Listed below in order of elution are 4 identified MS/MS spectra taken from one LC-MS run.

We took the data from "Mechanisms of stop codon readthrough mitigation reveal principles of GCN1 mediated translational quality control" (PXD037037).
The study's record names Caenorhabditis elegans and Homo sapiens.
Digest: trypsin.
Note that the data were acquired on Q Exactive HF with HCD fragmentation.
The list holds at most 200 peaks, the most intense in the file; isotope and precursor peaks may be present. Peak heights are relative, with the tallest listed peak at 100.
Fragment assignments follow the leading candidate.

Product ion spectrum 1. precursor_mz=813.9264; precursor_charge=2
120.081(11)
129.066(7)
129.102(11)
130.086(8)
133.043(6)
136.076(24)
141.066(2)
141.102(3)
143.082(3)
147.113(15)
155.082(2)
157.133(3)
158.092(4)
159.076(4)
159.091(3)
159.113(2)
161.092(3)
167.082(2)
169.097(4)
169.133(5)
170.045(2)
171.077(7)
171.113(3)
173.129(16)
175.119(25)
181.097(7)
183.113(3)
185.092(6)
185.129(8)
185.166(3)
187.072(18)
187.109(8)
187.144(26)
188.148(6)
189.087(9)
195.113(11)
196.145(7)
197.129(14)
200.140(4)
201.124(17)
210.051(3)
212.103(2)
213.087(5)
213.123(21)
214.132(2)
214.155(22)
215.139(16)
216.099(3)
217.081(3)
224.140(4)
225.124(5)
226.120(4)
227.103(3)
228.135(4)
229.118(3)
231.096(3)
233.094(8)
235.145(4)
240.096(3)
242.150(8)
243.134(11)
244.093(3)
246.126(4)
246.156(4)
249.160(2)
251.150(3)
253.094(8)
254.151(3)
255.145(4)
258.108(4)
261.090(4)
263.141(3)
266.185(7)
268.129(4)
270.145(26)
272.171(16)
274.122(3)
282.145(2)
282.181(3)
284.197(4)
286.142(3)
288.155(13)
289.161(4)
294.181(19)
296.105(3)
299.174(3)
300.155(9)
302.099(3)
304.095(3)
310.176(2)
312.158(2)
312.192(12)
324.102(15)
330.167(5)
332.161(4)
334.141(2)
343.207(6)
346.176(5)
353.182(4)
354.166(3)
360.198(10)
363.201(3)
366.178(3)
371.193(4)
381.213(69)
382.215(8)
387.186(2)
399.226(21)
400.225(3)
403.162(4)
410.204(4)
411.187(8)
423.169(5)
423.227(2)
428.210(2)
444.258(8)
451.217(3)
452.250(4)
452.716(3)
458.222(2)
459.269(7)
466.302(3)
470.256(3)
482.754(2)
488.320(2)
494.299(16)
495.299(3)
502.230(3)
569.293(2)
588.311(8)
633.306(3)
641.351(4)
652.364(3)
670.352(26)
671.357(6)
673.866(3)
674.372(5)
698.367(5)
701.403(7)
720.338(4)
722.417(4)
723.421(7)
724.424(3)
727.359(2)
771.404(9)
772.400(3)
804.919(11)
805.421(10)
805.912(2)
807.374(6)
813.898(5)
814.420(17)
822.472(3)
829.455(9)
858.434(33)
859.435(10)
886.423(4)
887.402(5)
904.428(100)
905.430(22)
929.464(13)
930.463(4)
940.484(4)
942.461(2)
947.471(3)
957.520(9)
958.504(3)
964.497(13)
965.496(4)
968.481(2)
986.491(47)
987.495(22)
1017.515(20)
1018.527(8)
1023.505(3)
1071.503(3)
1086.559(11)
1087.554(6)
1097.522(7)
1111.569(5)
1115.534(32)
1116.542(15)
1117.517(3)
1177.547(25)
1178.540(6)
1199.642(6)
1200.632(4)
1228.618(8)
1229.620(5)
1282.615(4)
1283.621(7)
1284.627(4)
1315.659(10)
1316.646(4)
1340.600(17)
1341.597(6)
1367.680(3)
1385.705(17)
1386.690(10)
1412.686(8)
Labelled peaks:
m/z 175.119: y1
m/z 360.198: y3
m/z 459.269: y4
m/z 588.311: y5
m/z 701.403: y6
m/z 829.455: y7
m/z 957.520: y8
m/z 1086.559: y9
m/z 1199.642: y10
m/z 1385.705: y12
m/z 242.150: b2
m/z 299.174: b3
m/z 428.210: b4
m/z 158.092: y1-NH3
m/z 940.484: y8-NH3
m/z 470.256: y8-H2O²⁺
m/z 224.140: b2-H2O
m/z 225.124: b2-NH3
m/z 282.145: b3-NH3
m/z 410.204: b4-H2O
m/z 411.187: b4-NH3
m/z 214.155: a2
m/z 804.919: precursor-H2O²⁺
m/z 805.421: precursor-H2O²⁺ isotope
m/z 1087.554: y9 isotope
Match: QIGELEQQLEVANR (very strong)
Backbone bonds with an ion: 11 of 13 | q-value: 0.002

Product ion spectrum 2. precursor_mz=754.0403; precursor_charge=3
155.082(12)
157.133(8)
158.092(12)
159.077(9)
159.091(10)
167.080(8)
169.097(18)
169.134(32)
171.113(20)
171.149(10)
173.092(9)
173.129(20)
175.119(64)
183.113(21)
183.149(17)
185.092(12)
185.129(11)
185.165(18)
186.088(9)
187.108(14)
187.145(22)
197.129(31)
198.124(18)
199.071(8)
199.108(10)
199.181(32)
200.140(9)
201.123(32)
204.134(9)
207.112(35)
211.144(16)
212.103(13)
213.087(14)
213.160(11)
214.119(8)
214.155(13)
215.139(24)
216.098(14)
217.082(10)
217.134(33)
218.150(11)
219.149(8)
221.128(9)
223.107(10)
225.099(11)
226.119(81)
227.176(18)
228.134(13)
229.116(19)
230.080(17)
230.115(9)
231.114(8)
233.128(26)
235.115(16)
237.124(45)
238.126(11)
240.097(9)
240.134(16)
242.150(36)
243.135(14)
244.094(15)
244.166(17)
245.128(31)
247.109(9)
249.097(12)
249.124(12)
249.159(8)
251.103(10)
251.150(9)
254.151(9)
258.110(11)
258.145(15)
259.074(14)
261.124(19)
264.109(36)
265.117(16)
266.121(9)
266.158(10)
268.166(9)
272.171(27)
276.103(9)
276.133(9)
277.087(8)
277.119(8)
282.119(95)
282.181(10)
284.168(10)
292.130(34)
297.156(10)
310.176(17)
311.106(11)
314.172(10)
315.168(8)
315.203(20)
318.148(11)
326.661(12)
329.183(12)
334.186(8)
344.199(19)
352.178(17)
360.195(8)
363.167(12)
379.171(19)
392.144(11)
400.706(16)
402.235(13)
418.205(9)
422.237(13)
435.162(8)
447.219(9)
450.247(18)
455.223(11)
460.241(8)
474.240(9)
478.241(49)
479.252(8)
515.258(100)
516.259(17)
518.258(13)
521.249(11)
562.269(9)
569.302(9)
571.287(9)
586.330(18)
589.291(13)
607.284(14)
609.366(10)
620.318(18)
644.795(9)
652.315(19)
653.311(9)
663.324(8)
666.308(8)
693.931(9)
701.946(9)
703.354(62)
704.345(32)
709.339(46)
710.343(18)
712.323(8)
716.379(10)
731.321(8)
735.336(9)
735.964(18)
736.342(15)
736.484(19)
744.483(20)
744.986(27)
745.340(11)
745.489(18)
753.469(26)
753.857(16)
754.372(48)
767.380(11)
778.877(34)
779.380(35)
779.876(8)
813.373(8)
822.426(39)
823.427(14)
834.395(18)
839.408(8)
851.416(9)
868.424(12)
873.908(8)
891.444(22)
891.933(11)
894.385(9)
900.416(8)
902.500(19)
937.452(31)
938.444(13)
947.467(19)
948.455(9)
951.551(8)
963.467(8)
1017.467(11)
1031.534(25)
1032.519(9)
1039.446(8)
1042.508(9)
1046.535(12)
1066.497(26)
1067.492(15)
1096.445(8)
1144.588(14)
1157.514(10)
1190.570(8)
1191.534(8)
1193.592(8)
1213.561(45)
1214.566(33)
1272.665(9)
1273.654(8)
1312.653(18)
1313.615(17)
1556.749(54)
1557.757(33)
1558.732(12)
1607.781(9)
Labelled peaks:
m/z 175.119: y1
m/z 418.205: y3
m/z 515.258: y4
m/z 652.315: y5
m/z 326.661: y5²⁺
m/z 709.339: y6
m/z 822.426: y7
m/z 937.452: y8
m/z 1066.497: y9
m/z 1213.561: y10
m/z 607.284: y10²⁺
m/z 1556.749: y13
m/z 778.877: y13²⁺
m/z 891.444: y15²⁺
m/z 282.119: b3
m/z 379.171: b4
m/z 478.241: b5
m/z 703.354: b7
m/z 352.178: b7²⁺
m/z 400.706: b8²⁺
m/z 947.467: b9
m/z 474.240: b9²⁺
m/z 1046.535: b10
m/z 1607.781: b15
m/z 158.092: y1-NH3
m/z 249.124: y4-H2O²⁺
m/z 318.148: y5-NH3²⁺
m/z 834.395: y14-NH3²⁺
m/z 264.109: b3-H2O
m/z 767.380: b14-NH3²⁺
m/z 450.247: a5
m/z 334.186: internal-HPV
m/z 344.199: internal-PFV
m/z 392.144: internal-FED
m/z 422.237: internal-PVPQ
m/z 716.379: internal-PQPFVF
m/z 735.336: internal-PFVFED
m/z 516.259: y4 isotope
m/z 710.343: y6 isotope
m/z 736.342: internal-PFVFED isotope
m/z 779.380: y13²⁺ isotope
m/z 779.876: y13²⁺ 2nd isotope
m/z 823.427: y7 isotope
m/z 1067.492: y9 isotope
m/z 1214.566: y10 isotope
m/z 1557.757: y13 isotope
Match: SGHPVPQPFVFEDLGHPQDR isolated at M+1 (very strong)
Backbone bonds with an ion: 15 of 19 | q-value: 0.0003

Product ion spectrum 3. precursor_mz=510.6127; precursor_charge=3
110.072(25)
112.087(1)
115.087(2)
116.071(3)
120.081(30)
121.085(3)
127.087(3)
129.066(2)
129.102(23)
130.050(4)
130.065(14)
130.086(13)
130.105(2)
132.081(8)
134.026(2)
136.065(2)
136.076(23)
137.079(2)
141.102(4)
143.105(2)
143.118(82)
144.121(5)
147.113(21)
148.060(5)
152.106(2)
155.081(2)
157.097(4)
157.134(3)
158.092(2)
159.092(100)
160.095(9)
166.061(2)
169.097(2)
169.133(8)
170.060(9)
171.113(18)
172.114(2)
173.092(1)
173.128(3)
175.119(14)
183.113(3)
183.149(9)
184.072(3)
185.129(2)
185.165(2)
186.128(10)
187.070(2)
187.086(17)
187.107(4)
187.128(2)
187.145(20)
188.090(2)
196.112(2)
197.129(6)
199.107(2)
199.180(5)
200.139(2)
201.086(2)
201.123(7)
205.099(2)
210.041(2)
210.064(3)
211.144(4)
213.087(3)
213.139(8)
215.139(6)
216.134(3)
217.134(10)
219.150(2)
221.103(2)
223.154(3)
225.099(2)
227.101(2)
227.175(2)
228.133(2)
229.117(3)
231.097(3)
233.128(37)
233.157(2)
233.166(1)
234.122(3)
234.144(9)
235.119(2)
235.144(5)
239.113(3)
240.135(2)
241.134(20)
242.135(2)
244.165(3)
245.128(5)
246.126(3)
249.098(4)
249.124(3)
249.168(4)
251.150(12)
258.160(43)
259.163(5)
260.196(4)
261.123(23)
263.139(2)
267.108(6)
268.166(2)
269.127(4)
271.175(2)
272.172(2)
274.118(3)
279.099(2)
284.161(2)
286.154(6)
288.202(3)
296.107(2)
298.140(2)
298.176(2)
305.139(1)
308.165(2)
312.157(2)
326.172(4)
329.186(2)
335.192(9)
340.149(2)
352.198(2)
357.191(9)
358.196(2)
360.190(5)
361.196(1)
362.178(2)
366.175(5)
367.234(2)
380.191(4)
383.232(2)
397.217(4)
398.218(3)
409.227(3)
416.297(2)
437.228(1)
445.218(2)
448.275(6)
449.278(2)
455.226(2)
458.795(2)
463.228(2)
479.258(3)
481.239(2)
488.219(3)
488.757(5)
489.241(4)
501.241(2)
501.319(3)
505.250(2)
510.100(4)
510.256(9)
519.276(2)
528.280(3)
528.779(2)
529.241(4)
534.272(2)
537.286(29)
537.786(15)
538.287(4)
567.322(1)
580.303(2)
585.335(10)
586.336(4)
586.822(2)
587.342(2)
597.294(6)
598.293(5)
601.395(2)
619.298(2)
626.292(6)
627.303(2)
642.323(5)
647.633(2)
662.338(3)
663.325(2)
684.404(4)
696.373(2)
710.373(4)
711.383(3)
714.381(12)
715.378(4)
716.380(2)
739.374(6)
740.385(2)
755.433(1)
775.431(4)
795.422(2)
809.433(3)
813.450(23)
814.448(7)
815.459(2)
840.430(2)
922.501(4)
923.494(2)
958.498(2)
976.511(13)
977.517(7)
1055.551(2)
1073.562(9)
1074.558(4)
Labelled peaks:
m/z 147.113: y1
m/z 234.144: y2
m/z 335.192: y3
m/z 448.275: y4
m/z 585.335: y5
m/z 714.381: y6
m/z 813.450: y7
m/z 976.511: y8
m/z 488.757: y8²⁺
m/z 1073.562: y9
m/z 537.286: y9²⁺
m/z 586.822: y10²⁺
m/z 171.113: b2
m/z 357.191: b3
m/z 129.102: y1-H2O
m/z 130.086: y1-NH3
m/z 216.134: y2-H2O
m/z 159.092: y3-H2O²⁺
m/z 567.322: y5-H2O
m/z 696.373: y6-H2O
m/z 958.498: y8-H2O
m/z 1055.551: y9-H2O
m/z 528.280: y9-H2O²⁺
m/z 143.118: a2
m/z 169.133: internal-VP-CO
m/z 187.145: internal-LT-CO
m/z 197.129: internal-VP
m/z 201.123: internal-VE-CO
m/z 215.139: internal-LT
m/z 223.154: internal-HL-CO
m/z 229.117: internal-VE
m/z 233.128: internal-PY-CO
m/z 235.144: internal-YV-CO
m/z 239.113: internal-EH-CO
m/z 249.098: internal-EH-H2O
m/z 251.150: internal-HL
m/z 258.160: internal-WV-CO
m/z 261.123: internal-PY
m/z 263.139: internal-YV
m/z 267.108: internal-EH
m/z 286.154: internal-WV
m/z 352.198: internal-HLT
m/z 360.190: internal-VPY
m/z 366.175: internal-VEH
m/z 380.191: internal-EHL
m/z 479.258: internal-VEHL
m/z 481.239: internal-EHLT
m/z 529.241: internal-YVEH
m/z 626.292: internal-PYVEH
m/z 739.374: internal-PYVEHL
m/z 110.072: imm(H)
m/z 136.076: imm(Y)
m/z 137.079: imm(Y) isotope
m/z 144.121: a2 isotope
m/z 172.114: b2 isotope
m/z 259.163: internal-WV-CO isotope
m/z 358.196: b3 isotope
m/z 361.196: internal-VPY isotope
m/z 449.278: y4 isotope
m/z 528.779: y9-H2O²⁺ isotope
m/z 537.786: y9²⁺ isotope
m/z 538.287: y9²⁺ 2nd isotope
m/z 586.336: y5 isotope
m/z 587.342: y5 2nd isotope
m/z 715.378: y6 isotope
m/z 716.380: y6 2nd isotope
m/z 814.448: y7 isotope
m/z 815.459: y7 2nd isotope
m/z 977.517: y8 isotope
m/z 1074.558: y9 isotope
Match: GLWVPYVEHLTSK isolated at M+1 (very strong)
Backbone bonds with an ion: 11 of 12 | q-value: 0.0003

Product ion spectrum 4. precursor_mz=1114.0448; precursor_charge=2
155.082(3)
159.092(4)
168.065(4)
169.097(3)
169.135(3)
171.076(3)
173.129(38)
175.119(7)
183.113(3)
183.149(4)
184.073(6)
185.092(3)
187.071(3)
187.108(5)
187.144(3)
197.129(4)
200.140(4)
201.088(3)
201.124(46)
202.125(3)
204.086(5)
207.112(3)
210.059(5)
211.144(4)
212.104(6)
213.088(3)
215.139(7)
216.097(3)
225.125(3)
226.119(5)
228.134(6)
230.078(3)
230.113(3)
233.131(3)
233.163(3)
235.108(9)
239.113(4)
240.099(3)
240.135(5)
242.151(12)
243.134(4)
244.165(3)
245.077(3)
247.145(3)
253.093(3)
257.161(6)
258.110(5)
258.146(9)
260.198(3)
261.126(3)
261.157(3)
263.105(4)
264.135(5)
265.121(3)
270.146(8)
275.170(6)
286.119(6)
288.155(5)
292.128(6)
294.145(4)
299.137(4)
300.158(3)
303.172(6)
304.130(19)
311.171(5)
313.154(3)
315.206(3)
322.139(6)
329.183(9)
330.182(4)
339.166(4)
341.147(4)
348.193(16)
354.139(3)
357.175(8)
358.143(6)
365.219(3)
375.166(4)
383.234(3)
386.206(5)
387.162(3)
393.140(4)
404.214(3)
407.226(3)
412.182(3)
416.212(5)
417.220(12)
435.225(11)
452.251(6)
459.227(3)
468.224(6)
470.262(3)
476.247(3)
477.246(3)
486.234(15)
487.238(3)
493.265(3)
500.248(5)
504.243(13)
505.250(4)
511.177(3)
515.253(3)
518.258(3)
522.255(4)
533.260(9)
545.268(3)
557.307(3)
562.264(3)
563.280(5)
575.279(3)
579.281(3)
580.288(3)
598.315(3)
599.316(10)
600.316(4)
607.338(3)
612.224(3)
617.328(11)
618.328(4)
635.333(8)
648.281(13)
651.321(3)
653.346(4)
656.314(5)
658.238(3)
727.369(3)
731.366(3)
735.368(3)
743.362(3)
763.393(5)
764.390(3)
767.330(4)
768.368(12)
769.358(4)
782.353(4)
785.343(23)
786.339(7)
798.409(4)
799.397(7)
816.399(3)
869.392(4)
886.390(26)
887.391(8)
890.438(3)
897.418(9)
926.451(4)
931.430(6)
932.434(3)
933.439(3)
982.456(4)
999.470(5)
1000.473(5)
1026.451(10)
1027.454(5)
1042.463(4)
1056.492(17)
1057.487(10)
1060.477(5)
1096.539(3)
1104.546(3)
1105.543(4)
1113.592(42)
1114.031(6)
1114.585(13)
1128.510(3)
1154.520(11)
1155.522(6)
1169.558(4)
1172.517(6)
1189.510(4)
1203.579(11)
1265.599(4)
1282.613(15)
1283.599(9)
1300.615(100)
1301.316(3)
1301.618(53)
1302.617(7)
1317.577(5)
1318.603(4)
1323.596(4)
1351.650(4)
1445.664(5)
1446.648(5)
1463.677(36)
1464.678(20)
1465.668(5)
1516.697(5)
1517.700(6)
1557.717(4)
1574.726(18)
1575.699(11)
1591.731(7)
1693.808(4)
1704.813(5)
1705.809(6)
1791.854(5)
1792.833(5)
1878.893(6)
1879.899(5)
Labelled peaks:
m/z 275.170: y2
m/z 404.214: y3
m/z 533.260: y4
m/z 648.281: y5
m/z 785.343: y6
m/z 886.390: y7
m/z 999.470: y8
m/z 1056.492: y9
m/z 1203.579: y10
m/z 1300.615: y11
m/z 1463.677: y12
m/z 1591.731: y13
m/z 1704.813: y14
m/z 1791.854: y15
m/z 1878.893: y16
m/z 201.124: b2
m/z 348.193: b3
m/z 435.225: b4
m/z 522.255: b5
m/z 635.333: b6
m/z 763.393: b7
m/z 926.451: b8
m/z 1693.808: b15
m/z 257.161: y2-H2O
m/z 258.146: y2-NH3
m/z 386.206: y3-H2O
m/z 515.253: y4-H2O
m/z 767.330: y6-H2O
m/z 982.456: y8-NH3
m/z 1282.613: y11-H2O
m/z 1283.599: y11-NH3
m/z 1445.664: y12-H2O
m/z 1446.648: y12-NH3
m/z 1574.726: y13-NH3
m/z 931.430: y16-NH3²⁺
m/z 183.113: b2-H2O
m/z 417.220: b4-H2O
m/z 504.243: b5-H2O
m/z 617.328: b6-H2O
m/z 173.129: a2
m/z 407.226: a4
m/z 1104.546: precursor-H2O²⁺
m/z 187.144: internal-LT-CO
m/z 197.129: internal-LT-H2O
m/z 207.112: internal-FS-CO
m/z 215.139: internal-LT
m/z 230.113: internal-EQ-CO
m/z 235.108: internal-FS
m/z 239.113: internal-TH
m/z 240.099: internal-EQ-H2O
m/z 242.151: internal-LQ
m/z 245.077: internal-DE
m/z 247.145: internal-VF
m/z 253.093: internal-HD
m/z 258.110: internal-EQ
m/z 264.135: internal-QY-CO
m/z 270.146: internal-SSL-H2O
m/z 288.155: internal-SSL
m/z 292.128: internal-QY
m/z 304.130: internal-FSS-H2O
m/z 311.171: internal-SLQ-H2O
m/z 322.139: internal-FSS
m/z 329.183: internal-SLQ
m/z 354.139: internal-THD
m/z 416.212: internal-SSLQ
m/z 511.177: internal-HDEE
m/z 202.125: b2 isotope
m/z 505.250: b5-H2O isotope
m/z 618.328: b6-H2O isotope
m/z 764.390: b7 isotope
m/z 887.391: y7 isotope
m/z 1000.473: y8 isotope
m/z 1057.487: y9 isotope
m/z 1301.618: y11 isotope
m/z 1302.617: y11 2nd isotope
m/z 1464.678: y12 isotope
m/z 1705.809: y14 isotope
m/z 1879.899: y16 isotope
Match: TVFSSLQYPFGLTHDEEQK isolated at M+1 (very strong)
Backbone bonds with an ion: 16 of 18 | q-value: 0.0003